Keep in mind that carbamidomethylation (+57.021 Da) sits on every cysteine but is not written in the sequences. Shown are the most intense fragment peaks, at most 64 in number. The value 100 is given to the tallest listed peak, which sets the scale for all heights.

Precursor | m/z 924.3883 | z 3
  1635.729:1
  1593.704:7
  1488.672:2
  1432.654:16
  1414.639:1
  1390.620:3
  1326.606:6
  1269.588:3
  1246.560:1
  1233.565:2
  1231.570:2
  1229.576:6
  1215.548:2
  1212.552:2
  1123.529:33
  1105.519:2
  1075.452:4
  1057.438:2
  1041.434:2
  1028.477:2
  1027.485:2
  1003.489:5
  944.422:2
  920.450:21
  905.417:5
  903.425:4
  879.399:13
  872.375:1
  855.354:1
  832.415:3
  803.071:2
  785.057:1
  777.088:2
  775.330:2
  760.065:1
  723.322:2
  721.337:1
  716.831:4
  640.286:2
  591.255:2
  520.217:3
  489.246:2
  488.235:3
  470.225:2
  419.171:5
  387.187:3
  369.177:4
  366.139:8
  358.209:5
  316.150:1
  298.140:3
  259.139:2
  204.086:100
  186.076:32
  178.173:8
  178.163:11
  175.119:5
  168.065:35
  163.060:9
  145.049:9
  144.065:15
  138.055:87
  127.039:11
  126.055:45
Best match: unassigned
Neutral mass: 2770.143 Da

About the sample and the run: Experimental condition: organism: Mus musculus; material: brain; treatment: untreated; extract: C18 desalting, MAX then HILIC glycopeptide enrichment. Protease for the digest: trypsin. The instrument in this experiment was Orbitrap Fusion Lumos; ions were fragmented by HCD.